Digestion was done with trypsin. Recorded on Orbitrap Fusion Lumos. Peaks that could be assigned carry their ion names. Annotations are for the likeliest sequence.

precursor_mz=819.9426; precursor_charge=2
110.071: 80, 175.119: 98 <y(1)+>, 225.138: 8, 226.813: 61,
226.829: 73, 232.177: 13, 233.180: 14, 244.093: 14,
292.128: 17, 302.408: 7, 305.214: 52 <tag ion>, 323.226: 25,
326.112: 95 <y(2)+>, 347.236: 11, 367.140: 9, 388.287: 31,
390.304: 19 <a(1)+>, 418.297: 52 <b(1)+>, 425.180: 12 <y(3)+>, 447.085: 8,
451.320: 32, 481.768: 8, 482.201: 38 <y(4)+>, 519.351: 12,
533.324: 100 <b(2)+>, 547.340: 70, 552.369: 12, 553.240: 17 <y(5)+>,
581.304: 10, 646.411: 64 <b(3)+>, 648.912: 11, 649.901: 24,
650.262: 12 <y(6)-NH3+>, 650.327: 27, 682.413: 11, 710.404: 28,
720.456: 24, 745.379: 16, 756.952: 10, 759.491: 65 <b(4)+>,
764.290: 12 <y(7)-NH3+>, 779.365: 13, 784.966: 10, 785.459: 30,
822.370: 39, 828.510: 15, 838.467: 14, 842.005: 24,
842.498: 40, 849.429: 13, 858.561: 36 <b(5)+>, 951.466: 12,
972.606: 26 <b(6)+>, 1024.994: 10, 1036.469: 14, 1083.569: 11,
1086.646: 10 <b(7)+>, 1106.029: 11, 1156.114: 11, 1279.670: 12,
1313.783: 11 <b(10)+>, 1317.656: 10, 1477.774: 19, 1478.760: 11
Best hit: [TMTpro]-IDILVNNAGVC[Trioxidation]R (0.90)
PTMs: a TMTpro tag on the N-terminus and trioxidation on C11
Formula: C62[13C]7H120N18[15N]2O23S
Precursor error: -1.5 ppm
Cleavages seen: 11 of 11
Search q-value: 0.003
Precursor neutral mass: 1637.871 Da